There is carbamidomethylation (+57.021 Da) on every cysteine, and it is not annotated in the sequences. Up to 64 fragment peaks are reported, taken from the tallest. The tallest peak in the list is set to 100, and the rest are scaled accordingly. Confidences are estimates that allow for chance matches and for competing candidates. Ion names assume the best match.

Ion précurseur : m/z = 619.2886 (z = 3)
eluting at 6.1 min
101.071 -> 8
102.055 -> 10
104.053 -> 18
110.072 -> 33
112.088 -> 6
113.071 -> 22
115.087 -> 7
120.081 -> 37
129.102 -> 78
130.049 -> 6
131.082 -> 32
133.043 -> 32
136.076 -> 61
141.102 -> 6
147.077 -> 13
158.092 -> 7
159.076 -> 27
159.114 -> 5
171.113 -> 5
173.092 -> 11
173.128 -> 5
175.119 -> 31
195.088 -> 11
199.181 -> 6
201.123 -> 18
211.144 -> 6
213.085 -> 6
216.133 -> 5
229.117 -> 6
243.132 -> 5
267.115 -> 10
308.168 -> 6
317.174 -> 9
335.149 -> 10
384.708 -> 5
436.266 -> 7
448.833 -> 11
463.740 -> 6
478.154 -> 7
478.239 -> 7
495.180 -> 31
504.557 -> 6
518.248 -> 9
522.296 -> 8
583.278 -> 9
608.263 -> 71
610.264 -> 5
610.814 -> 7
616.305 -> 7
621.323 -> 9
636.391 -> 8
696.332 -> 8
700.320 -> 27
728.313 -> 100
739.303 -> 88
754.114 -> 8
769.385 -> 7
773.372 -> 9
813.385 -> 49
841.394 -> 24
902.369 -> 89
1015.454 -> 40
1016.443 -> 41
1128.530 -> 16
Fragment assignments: immonium M 104.053; immonium H 110.072; immonium R-NH3 112.088; a2+ 131.082; immonium C(cam) 133.043; immonium Y 136.076; y1-NH3+ 158.092; b2+ 159.076; y1+ 175.119; GH internal 195.088; SK internal 216.133; y2+ 335.149; KGHL internal 436.266; y3-NH3+ 478.154; y3+ 495.180; y4+ 608.263; a7+ 700.320; b7+ 728.313; y5+ 739.303; b8+ 841.394; y6+ 902.369; y7+ 1015.454; y8+ 1128.530
Candidate sequences:
1. GTCSKGHLLYMLCCR (very high, 99%)
Mods: only the fixed ones
Molecular formula: C76H126N24O22S4
Precursor error: +4.2 ppm
Cleavages seen: 9 of 14
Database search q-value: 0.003
Taxon: Mus musculus
Observed mass: 1854.844 Da
Order not fixed by the main ion series: G1-T2, C3-H7

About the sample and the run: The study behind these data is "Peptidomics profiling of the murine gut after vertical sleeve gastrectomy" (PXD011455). The sample analysed here came from Mus musculus. Recorded for this sample: extract: 80% acetonitrile supernatant, HLB solid phase extraction, reduced and alkylated peptides. The spectra come from peptides that were not subjected to protease digestion. Analysis was carried out on Q Exactive.